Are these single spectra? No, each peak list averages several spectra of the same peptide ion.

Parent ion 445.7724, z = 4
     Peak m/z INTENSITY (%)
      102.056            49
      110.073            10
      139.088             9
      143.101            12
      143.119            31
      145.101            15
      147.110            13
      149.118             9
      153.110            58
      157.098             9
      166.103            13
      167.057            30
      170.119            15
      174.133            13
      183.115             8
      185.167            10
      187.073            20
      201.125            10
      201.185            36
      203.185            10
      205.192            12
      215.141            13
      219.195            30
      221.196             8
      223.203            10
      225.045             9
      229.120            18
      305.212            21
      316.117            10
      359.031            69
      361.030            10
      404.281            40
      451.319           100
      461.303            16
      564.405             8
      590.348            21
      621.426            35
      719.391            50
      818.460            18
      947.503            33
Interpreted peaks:
mz,ion
451.319,y1
719.391,b4
102.056,imm. E
404.281,b1
621.426,y3
947.503,b6
590.348,b3
305.212,cleaved tag
818.460,b5
461.303,b2
316.117,internal-GEE
564.405,y2
Top candidate: [iTRAQ8plex]-VGEEVEIVGIK[iTRAQ8plex]
Chance of being right: 99%
Other contenders: none close
Mods: an iTRAQ 8-plex tag on the N-terminus and an iTRAQ 8-plex tag on K11; Intensity explained: 44%; Cleavages seen: 9 of 10; Order not fixed by the main ion series: I7-V8

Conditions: Origin (species): Escherichia coli. Fragmented using HCD.